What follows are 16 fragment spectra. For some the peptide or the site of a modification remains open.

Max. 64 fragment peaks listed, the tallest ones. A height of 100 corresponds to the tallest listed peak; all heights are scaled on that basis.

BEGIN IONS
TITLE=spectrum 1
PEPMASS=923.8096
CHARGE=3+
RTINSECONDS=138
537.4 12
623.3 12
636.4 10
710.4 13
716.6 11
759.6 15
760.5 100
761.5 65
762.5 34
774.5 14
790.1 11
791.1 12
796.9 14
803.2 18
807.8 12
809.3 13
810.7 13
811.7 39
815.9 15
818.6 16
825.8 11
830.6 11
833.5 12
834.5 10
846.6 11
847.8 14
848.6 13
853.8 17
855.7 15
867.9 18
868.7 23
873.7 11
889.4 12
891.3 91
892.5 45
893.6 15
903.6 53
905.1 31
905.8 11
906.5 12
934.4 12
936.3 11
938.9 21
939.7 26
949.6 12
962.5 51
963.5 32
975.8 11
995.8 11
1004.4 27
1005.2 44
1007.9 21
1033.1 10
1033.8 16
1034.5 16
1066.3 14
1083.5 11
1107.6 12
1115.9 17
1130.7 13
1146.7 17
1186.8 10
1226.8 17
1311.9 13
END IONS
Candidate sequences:
  EVDWTQLDHVIDAVIAAMPQFAGIK selected as M+2 | probable
Chemical formula: C126H195N31O37S; Theoretical neutral mass: 2766.4051 Da; Explained intensity: 35%
Labelled peaks: 760.5 is y7+, 891.3 is y8+ or y17++, 903.6 is b16++, 962.5 is y9+, 1005.2 is y19++, 811.7 is b14++, 963.5 is y9+ iso1, 1146.7 is y11+, 1033.8 is y10+, 623.3 is y12++, 716.6 is y14++

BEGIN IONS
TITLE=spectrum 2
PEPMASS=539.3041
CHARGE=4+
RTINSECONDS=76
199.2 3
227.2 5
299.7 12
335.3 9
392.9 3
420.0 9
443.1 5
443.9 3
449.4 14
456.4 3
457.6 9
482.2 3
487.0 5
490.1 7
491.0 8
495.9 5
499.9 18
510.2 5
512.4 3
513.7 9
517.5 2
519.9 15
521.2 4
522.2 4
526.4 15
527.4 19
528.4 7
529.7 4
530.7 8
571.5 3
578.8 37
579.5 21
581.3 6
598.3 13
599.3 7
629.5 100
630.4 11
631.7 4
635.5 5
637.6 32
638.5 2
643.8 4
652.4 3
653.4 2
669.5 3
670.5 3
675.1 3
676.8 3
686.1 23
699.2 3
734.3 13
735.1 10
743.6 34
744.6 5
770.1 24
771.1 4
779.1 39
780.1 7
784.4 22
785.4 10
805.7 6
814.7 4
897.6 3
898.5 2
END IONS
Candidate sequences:
  LLDNAAADLTAISGQ(+0.98)KPLITK | probable
Chemical formula: C95H164N24O32; Theoretical neutral mass: 2153.1943 Da; Explained intensity: 67%
Labelled peaks: 629.5 is y12++, 779.1 is y15++, 578.8 is y11++, 743.6 is y14++, 770.1 is y15-H2O++, 686.1 is y13++, 784.4 is b8+, 527.4 is b5+, 499.9 is b10++, 526.4 is b11-H2O++, 519.9 is y15+++, 449.4 is b9++, 598.3 is b6+, 299.7 is b6++, 785.4 is b8+ iso1, 420.0 is y12+++, 335.3 is b7++, 491.0 is b10-H2O++, 528.4 is b5+ iso1, 599.3 is b6+ iso1, 581.3 is b6-NH3+, 227.2 is b2+, 814.7 is y16++, 669.5 is b7+, 571.5 is y5+, 199.2 is a2+

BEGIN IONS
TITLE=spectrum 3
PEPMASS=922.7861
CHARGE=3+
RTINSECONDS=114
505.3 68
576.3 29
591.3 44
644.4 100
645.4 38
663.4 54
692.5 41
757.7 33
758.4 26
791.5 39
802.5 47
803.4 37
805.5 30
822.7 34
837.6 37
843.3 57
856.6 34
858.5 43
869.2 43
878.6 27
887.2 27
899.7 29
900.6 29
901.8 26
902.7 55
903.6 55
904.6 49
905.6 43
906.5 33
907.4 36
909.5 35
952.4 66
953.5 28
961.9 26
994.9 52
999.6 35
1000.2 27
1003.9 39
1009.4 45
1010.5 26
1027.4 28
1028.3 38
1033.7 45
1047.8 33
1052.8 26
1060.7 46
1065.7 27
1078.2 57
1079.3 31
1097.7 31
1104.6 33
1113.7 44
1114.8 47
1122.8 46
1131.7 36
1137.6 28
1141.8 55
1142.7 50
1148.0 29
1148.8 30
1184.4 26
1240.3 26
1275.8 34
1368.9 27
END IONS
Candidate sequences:
  ALNALGATPM(+15.99)DLMSILQSMQSAGC(+57.02)LR selected as M+1 | possible
  ALNALGATPMDLM(+15.99)SILQSMQSAGC(+57.02)LR selected as M+1 | unlikely
  ALNALGATP(+15.99)MDLMSILQSMQSAGC(+57.02)LR selected as M+1 | unlikely
Labelled peaks under the best match: 505.3 is y4+, 1078.2 is y19++, 663.4 is y6+, 1009.4 is y9+, 1113.7 is y20++, 791.5 is y7+ or y14++, 576.3 is y5+, 1137.6 is y10+, 1027.4 is y18++, 1010.5 is y9+ iso1, 1184.4 is b12+

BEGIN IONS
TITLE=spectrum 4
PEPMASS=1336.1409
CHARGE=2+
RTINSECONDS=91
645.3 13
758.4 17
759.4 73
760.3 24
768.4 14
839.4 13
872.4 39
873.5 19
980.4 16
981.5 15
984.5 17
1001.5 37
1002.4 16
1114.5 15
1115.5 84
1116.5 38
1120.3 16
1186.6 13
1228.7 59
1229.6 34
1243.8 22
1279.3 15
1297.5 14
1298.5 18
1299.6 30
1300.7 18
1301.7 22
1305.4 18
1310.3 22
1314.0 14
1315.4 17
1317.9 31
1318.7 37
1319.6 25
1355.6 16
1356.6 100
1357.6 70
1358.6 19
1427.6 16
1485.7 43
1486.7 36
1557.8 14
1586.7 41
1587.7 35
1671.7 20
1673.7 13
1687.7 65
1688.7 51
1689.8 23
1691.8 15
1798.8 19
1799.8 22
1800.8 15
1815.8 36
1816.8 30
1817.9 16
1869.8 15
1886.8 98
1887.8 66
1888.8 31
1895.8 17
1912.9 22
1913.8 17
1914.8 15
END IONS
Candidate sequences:
  NANDGISIAQTTEGALNEINNN(+0.98)LQR | unlikely
  NANDGISIAQTTEGALNEINNNLQ(+0.98)R | unlikely
  NANDGISIAQTTEGALNEINN(+0.98)NLQR | unlikely
  NANDGISIAQTTEGALNEIN(+0.98)NNLQR | unlikely
Labelled peaks under the best match: 1356.6 is y12+, 1886.8 is y17+, 1115.5 is y9+, 759.4 is y6+, 1357.6 is y12+ iso1, 1887.8 is y17+ iso1, 1687.7 is y15+, 1228.7 is y10+, 1688.7 is y15+ iso1, 1485.7 is y13+, 1586.7 is y14+, 872.4 is y7+, 1116.5 is y9+ iso1, 1001.5 is y8+, 1815.8 is y16+, 1486.7 is y13+ iso1, 1587.7 is y14+ iso1, 1229.6 is y10+ iso1, 1816.8 is y16+ iso1, 1299.6 is y11+, 760.3 is y6+ iso1, 1243.8 is y23++, 1912.9 is b19+, 873.5 is y7+ iso1, 1798.8 is y16-NH3+, 1300.7 is y11+ iso1, 1298.5 is b13-NH3+, 984.5 is b10+, 1895.8 is b19-NH3+, 1913.8 is b19+ iso1, 1355.6 is b14-NH3+, 1002.4 is y8+ iso1, 1869.8 is y17-NH3+, 1279.3 is y24++, 1297.5 is b13-H2O+, 768.4 is b8-NH3+, 645.3 is y5+, 839.4 is b9-NH3+, 1186.6 is b12+

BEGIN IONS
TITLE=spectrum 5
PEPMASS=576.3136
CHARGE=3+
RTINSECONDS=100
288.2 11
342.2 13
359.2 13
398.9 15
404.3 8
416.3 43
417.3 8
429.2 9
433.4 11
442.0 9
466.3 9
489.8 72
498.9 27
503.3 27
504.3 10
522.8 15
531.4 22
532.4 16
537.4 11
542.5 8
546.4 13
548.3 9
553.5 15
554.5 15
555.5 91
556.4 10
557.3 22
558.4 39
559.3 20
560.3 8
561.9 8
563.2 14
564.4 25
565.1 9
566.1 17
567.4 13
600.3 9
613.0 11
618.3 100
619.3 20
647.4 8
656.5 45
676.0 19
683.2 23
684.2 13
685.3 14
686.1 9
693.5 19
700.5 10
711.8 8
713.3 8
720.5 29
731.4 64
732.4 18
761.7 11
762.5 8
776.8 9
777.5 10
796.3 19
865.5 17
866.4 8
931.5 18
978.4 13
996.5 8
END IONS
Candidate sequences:
  (+42.01)-EAVNQVISLLDSGALR | likely
Labelled peaks: 618.3 is y6+, 555.5 is b10++, 489.8 is b9-H2O++, 731.4 is y7+, 656.5 is b12++, 416.3 is y4+, 720.5 is b14++, 503.3 is y5+, 498.9 is b9++, 619.3 is y6+ iso1, 693.5 is y13++, 676.0 is b13-H2O++, 931.5 is y9+, 732.4 is y7+ iso1, 865.5 is b8-H2O+, 522.8 is y10++, 342.2 is b3+, 359.2 is y3+, 546.4 is b10-H2O++, 613.0 is b11++, 288.2 is y2+, 433.4 is b8-H2O++, 504.3 is y5+ iso1, 776.8 is b15++, 600.3 is y6-H2O+, 466.3 is y9++, 417.3 is y4+ iso1, 996.5 is b9+, 713.3 is y7-H2O+, 647.4 is b12-H2O++

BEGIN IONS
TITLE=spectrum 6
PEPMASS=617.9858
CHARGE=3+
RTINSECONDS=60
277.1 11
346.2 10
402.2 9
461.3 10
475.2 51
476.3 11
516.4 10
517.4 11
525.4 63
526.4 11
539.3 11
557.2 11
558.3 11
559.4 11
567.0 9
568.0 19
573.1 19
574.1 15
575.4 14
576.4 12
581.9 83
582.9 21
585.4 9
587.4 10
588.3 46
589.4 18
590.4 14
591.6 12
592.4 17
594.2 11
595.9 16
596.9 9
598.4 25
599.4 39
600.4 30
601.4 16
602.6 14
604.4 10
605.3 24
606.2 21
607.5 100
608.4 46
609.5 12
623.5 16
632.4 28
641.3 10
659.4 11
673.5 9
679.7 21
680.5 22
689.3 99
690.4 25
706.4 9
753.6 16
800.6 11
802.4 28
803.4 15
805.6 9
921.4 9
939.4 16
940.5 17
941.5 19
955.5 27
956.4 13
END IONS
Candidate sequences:
  LQGHEGLWQITIENGR selected as M+1 | possible
  LQGHEGLWQLTIENGR selected as M+1 | possible
Labelled peaks under the best match: 689.3 is y6+, 581.9 is b10++, 525.4 is b9++, 475.2 is y4+, 588.3 is y5+, 802.4 is y7+, 632.4 is b11++, 690.4 is y6+ iso1, 605.3 is b6-NH3+, 589.4 is y5+ iso1, 753.6 is b13++, 803.4 is y7+ iso1, 476.3 is y4+ iso1, 346.2 is y3+, 461.3 is b8++, 805.6 is y14++, 921.4 is b8+

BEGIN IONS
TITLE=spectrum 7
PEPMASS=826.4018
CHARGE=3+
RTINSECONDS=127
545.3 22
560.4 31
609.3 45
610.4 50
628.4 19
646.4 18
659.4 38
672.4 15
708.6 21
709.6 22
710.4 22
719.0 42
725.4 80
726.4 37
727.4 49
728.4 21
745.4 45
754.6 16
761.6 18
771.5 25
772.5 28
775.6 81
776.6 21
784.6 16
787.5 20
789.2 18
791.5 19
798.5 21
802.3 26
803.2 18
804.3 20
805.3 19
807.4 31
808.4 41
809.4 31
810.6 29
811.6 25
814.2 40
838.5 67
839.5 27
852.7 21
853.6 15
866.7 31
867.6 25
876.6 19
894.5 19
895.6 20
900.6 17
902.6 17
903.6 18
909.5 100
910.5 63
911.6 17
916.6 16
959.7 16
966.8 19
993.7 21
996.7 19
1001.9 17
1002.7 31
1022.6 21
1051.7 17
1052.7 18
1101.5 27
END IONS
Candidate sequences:
  VDTGSVLVESAGETMN(+0.98)NIVNAVTR | possible
  VDTGSVLVESAGETMNN(+0.98)IVNAVTR | unlikely
  VDTGSVLVESAGETMNNIVNAVTR selected as M+1 | unlikely
Labelled peaks under the best match: 659.4 is y6+, 560.4 is y5+, 772.5 is y7+, 1101.5 is b22++, 771.5 is b8+, 710.4 is y13++, 903.6 is y17++, 900.6 is b9+, 672.4 is b7+

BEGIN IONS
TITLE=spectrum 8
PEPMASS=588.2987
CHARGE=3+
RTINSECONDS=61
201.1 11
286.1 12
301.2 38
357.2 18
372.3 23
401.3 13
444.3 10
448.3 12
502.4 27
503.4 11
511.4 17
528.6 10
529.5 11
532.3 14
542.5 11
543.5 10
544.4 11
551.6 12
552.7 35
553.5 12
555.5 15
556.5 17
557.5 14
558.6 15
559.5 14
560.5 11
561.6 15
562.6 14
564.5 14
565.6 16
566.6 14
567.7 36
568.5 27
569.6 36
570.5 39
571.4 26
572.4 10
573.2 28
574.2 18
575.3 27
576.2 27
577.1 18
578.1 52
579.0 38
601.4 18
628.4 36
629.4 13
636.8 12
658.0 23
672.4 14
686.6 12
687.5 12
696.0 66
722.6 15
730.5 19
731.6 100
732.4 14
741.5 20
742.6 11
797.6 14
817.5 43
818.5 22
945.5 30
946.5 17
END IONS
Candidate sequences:
  YNGLPSM(+15.99)EILGQAAPGK selected as M+1 | likely
  YNGLP(+15.99)SMEILGQAAPGK selected as M+1 | unlikely
Labelled peaks under the best match: 731.6 is b14++, 696.0 is b13++, 301.2 is y3+, 567.7 is b10++, 628.4 is y7+, 502.4 is b9-H2O++, 658.0 is y13++, 372.3 is y4+, 741.5 is y8+, 511.4 is b9++, 629.4 is y7+ iso1, 448.3 is b4+, 742.6 is y8+ iso1

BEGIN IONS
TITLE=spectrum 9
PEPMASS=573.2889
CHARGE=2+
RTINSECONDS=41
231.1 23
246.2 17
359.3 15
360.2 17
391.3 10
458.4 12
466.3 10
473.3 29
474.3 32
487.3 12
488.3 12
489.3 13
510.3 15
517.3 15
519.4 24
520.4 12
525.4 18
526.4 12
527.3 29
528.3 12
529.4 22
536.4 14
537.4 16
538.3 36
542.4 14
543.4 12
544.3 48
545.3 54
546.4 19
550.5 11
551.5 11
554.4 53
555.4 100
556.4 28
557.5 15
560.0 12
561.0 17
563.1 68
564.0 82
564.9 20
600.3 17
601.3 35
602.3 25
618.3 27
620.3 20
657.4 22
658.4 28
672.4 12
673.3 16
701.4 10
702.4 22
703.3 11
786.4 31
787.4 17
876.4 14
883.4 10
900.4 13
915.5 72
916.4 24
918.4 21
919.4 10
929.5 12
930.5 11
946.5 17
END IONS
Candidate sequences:
  TEEQ(+0.98)LANIAR | likely
  TEEQLAN(+0.98)IAR | unlikely
Labelled peaks under the best match: 564.0 is precursor-H2O++, 915.5 is y8+, 544.3 is y5+, 786.4 is y7+, 527.3 is y5-NH3+, 473.3 is y4+, 916.4 is y8+ iso1, 231.1 is b2+, 657.4 is y6+, 360.2 is b3+, 246.2 is y2+, 673.3 is b6+, 359.3 is y3+, 489.3 is b4+, 900.4 is b8+, 458.4 is y8++, 528.3 is y5-NH3+ iso1, 883.4 is b8-NH3+

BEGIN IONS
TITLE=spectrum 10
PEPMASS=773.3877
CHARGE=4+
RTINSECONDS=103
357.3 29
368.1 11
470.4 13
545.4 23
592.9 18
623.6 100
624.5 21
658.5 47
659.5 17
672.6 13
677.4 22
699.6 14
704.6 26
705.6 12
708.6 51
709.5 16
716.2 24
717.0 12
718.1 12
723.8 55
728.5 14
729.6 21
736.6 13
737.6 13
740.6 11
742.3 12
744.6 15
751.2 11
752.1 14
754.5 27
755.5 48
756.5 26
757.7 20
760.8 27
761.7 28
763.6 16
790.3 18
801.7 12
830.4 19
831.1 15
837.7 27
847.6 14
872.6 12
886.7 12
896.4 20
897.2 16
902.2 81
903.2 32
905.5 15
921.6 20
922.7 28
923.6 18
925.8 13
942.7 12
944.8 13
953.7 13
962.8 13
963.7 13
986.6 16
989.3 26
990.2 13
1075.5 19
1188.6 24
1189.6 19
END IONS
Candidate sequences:
  N(+0.98)GDYLILDAVNNQVYVNPTNDVIEQLR | probable
Chemical formula: C135H212N36O47; Theoretical neutral mass: 3089.5306 Da; Explained intensity: 17%
Labelled peaks: 658.5 is y5+, 545.4 is y4+, 677.4 is b6+, 1075.5 is b10+, 790.3 is b7+, 659.5 is y5+ iso1, 897.2 is b16++, 986.6 is y8+, 905.5 is b8+, 699.6 is y12++, 847.6 is b15++, 872.6 is y7+

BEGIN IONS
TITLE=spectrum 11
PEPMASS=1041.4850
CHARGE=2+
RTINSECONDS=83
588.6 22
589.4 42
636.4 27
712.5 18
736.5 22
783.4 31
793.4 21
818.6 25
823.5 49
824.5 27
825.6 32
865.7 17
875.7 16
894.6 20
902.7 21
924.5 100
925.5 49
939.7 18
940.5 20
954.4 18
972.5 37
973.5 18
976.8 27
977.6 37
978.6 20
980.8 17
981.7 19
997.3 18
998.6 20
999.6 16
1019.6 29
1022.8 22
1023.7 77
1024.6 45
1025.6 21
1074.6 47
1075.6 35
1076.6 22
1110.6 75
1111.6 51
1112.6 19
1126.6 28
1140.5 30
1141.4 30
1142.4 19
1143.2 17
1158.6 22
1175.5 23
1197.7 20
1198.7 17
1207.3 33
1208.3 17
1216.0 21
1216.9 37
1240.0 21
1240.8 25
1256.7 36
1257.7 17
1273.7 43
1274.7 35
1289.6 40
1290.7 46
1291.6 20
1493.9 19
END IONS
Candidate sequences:
  EYGVGSDVYSVTSFTELAR selected as M+2 | probable
Chemical formula: C92H138N22O33; Theoretical neutral mass: 2078.9797 Da; Explained intensity: 34%
Labelled peaks: 924.5 is y8+, 1023.7 is y9+, 1110.6 is y10+, 1111.6 is y10+ iso1, 823.5 is y7+, 925.5 is y8+ iso1, 1024.6 is y9+ iso1, 1273.7 is y11+, 589.4 is y5+, 1274.7 is y11+ iso1, 824.5 is y7+ iso1, 736.5 is y6+, 894.6 is y17++

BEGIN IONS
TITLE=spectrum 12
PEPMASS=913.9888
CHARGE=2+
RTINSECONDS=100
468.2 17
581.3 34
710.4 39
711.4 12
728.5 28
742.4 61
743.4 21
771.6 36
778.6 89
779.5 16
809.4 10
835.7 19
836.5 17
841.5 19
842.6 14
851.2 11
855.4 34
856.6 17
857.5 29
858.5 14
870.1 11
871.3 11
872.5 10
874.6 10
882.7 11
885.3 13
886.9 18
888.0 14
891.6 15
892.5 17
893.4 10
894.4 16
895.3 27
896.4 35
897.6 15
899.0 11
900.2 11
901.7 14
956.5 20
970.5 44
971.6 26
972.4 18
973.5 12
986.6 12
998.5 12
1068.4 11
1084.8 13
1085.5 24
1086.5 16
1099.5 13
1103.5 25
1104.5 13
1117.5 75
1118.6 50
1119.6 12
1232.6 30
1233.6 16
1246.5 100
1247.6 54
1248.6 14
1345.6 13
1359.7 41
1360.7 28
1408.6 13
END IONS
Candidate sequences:
  VGDPVIEFDLPLLEE(+14.02)K | possible
  VGDPVIEFDLPLLE(+14.02)EK | possible
Labelled peaks under the best match: 1246.5 is y10+, 778.6 is y13++, 1117.5 is y9+, 742.4 is y6+, 1247.6 is y10+ iso1, 1118.6 is y9+ iso1, 970.5 is y8+, 1359.7 is y11+, 710.4 is b7+, 581.3 is b6+, 855.4 is y7+, 857.5 is b8+, 1360.7 is y11+ iso1, 971.6 is y8+ iso1, 1085.5 is b10+, 743.4 is y6+ iso1, 856.6 is y7+ iso1, 468.2 is b5+, 1086.5 is b10+ iso1, 858.5 is b8+ iso1, 1099.5 is y9-H2O+, 1408.6 is b13+, 711.4 is b7+ iso1

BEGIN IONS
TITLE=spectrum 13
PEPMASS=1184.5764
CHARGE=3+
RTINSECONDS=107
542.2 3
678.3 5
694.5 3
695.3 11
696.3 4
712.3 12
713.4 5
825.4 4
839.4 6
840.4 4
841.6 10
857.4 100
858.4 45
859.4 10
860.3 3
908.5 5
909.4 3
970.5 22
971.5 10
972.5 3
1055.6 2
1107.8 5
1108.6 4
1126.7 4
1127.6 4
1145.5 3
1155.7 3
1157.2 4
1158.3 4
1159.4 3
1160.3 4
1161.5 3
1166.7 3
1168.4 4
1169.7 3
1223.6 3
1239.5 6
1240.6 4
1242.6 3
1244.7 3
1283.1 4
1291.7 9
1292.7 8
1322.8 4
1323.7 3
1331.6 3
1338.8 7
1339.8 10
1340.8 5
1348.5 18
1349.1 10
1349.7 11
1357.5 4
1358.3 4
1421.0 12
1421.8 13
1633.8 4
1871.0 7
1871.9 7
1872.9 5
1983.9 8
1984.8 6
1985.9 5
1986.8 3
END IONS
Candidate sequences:
  EANNLGIPVFAIVDTNSDPD(-18.01)GVDFVIPGNDDAIR | unlikely
Labelled peaks: 857.4 is y8+, 858.4 is y8+ iso1, 970.5 is y9+, 1348.5 is b26++, 712.3 is b7+, 1421.0 is y27++, 695.3 is b7-NH3+, 841.6 is y16++, 971.5 is y9+ iso1, 1291.7 is b25++, 1338.8 is b13+, 1871.0 is b18+, 1871.9 is b18+ iso1, 839.4 is y8-H2O+, 1239.5 is b12+, 713.4 is b7+ iso1, 1107.8 is y21++, 908.5 is b9+, 1157.2 is y22++, 1322.8 is y25++, 696.3 is b7-NH3+ iso1, 1126.7 is b11+, 1240.6 is b12+ iso1, 542.2 is b5+, 909.4 is b9+ iso1, 1331.6 is y12+, 1055.6 is b10+

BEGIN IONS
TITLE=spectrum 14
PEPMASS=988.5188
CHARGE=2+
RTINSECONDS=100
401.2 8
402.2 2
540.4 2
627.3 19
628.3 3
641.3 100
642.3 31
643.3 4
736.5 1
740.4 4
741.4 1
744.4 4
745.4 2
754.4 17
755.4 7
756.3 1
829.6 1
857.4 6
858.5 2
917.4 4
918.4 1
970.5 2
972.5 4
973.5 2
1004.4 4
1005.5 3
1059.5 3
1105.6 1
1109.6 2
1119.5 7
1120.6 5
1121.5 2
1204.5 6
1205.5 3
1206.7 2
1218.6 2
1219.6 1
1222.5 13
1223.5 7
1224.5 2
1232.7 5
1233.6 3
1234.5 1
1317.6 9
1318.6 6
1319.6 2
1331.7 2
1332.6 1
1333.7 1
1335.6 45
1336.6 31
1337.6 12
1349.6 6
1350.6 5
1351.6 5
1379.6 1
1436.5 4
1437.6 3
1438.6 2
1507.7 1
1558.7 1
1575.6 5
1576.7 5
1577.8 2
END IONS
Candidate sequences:
  ILELAGFLDSYIPE(+14.02)PER | possible
  IIELAGFLDSYIPE(+14.02)PER | possible
Labelled peaks under the best match: 641.3 is y5+, 1335.6 is b12+, 642.3 is y5+ iso1, 1336.6 is b12+ iso1, 754.4 is y6+, 1222.5 is b11+, 1317.6 is b12-H2O+, 401.2 is y3+, 755.4 is y6+ iso1, 1119.5 is y9+, 1223.5 is b11+ iso1, 1204.5 is b11-H2O+, 1318.6 is b12-H2O+ iso1, 857.4 is b8+, 1575.6 is b14+, 1232.7 is y10+, 1576.7 is b14+ iso1, 1120.6 is y9+ iso1, 917.4 is y7+, 972.5 is b9+, 1004.4 is y8+, 744.4 is b7+, 1436.5 is y12+, 1205.5 is b11-H2O+ iso1, 1437.6 is y12+ iso1, 1233.6 is y10+ iso1, 1005.5 is y8+ iso1, 1059.5 is b10+, 858.5 is b8+ iso1, 540.4 is b5+, 402.2 is y3+ iso1, 973.5 is b9+ iso1, 918.4 is y7+ iso1

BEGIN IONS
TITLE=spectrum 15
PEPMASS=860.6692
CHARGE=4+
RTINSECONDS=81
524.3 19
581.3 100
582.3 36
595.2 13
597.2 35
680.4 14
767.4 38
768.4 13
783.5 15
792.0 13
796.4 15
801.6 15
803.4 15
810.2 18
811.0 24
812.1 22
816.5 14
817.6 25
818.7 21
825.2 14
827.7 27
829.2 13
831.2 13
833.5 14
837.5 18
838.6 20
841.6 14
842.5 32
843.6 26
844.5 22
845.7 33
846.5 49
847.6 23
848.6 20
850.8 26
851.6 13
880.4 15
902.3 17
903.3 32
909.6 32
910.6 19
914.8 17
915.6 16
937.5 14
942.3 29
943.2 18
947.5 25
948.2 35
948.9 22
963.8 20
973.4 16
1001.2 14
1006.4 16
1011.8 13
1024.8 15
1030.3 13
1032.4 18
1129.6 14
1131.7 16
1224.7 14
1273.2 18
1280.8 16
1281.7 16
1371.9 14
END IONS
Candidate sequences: no reliable match

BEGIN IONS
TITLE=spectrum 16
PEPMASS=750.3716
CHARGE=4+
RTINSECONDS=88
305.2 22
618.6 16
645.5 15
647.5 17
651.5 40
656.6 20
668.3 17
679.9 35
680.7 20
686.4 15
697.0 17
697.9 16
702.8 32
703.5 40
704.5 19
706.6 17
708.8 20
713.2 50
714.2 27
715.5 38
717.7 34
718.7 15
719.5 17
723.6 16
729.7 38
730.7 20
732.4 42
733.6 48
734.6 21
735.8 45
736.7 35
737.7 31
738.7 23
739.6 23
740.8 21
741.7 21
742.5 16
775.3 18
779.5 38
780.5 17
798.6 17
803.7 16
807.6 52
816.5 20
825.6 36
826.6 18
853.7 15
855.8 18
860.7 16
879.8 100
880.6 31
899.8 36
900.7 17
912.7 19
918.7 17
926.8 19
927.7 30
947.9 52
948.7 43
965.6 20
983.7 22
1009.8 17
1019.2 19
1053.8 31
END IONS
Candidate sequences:
  GGGRPDM(+15.99)AQAGGTDAAALPAALASVQGWVSAK selected as M+1 | possible
  GGGRP(+15.99)DMAQAGGTDAAALPAALASVQGWVSAK selected as M+1 | unlikely
  GGGRPDM(+15.99)AQAGGTDAAALPAALASVQ(+0.98)GWVSAK | unlikely
Labelled peaks under the best match: 807.6 is b18++, 715.5 is b16++, 679.9 is b15++, 305.2 is y3+, 983.7 is b22++ or y21-H2O++, 1019.2 is b23++, 926.8 is b21++, 775.3 is y7+, 855.8 is b19++ or y18++, 647.5 is y6+

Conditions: Protease for the digest: trypsin. Spectra from LTQ Orbitrap Velos. MS2 resolution: low (0.5 m/z tolerance).